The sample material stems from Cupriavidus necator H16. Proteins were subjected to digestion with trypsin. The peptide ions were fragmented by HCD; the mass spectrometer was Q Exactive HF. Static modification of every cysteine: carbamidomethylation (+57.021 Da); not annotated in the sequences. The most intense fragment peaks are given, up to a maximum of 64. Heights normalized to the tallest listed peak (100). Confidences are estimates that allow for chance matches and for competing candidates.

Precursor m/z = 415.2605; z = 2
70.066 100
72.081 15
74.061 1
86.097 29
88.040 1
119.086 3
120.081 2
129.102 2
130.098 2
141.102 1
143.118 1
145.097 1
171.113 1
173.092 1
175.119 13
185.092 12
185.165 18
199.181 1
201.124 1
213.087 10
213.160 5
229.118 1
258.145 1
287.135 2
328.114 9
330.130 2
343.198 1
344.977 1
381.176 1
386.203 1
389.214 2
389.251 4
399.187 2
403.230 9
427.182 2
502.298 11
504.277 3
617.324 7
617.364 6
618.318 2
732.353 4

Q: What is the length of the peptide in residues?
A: Residue count: 7.

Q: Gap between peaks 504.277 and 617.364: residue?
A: Observed 113.087, residue mass 113.084, matched to leucine or isoleucine (L/I).

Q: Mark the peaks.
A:
175.12 → y1 +R
389.25 → y3 +LT
504.28 → y4 +D
617.36 → y5 +L
213.16 → b2 +VI
185.17 → a2
72.08 → immonium V
74.06 → immonium T
86.10 → immonium L/I
88.04 → immonium D

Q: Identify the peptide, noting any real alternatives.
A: VILDLTR, 95%

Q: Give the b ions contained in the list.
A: b2.